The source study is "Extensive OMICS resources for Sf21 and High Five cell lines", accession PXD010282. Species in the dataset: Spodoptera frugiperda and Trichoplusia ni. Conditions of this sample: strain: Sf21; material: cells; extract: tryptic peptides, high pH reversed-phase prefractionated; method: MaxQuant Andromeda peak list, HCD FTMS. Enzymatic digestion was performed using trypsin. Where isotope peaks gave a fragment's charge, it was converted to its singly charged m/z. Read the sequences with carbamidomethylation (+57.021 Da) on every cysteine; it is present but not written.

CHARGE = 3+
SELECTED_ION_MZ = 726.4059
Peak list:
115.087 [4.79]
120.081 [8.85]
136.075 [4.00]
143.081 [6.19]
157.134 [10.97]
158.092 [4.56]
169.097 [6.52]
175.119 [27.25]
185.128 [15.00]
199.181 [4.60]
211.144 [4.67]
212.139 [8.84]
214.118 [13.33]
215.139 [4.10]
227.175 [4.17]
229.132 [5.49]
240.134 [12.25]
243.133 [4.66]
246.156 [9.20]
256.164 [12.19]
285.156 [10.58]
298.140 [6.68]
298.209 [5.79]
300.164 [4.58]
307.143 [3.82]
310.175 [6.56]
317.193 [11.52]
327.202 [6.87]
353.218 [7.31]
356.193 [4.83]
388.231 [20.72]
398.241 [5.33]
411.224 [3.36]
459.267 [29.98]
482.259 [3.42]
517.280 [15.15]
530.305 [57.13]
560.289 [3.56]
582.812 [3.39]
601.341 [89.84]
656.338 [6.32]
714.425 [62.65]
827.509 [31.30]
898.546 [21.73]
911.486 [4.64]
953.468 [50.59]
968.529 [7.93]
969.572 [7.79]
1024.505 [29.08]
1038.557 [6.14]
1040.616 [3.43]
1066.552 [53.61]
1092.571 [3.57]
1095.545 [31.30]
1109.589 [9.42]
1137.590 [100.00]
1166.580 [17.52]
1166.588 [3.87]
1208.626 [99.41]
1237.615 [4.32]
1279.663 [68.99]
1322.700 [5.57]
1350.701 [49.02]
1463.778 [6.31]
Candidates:
1. LADEARPAELAAAALLAAAAAAR - secure
Modifications: none; Chemical formula: C94H161N29O30; Precursor mass error: -0.2 ppm; Intensity explained: 83%
Identified fragments: internal AA-CO = 115.087, internal AA = 143.081, a2 = 157.134, y1-NH3 = 158.092, internal PA = 169.097, y1 = 175.119, b2 = 185.128, internal LL-CO = 199.181, internal AAA = 214.118, internal EL-CO = 215.139, internal LL = 227.175, y2-NH3 = 229.132, internal EL = 243.133, y2 = 246.156, internal LAA = 256.164, internal AAAA = 285.156, internal PAE = 298.140, y3-NH3 = 300.164, y3 = 317.193, internal LAAA = 327.202, y4 = 388.231, internal PAEL = 411.224, y5 = 459.267, internal PAELA = 482.259, y6 = 530.305, b11-H2O++ = 560.289, y7 = 601.341, b6 = 656.338, y8 = 714.425, y9 = 827.509, y10 = 898.546, b9 = 953.468, a10 = 1038.557, y12 = 1040.616, b10 = 1066.552, a11 = 1109.589, b11 = 1137.590, b12 = 1208.626, b13 = 1279.663, a14 = 1322.700, b14 = 1350.701, b15 = 1463.778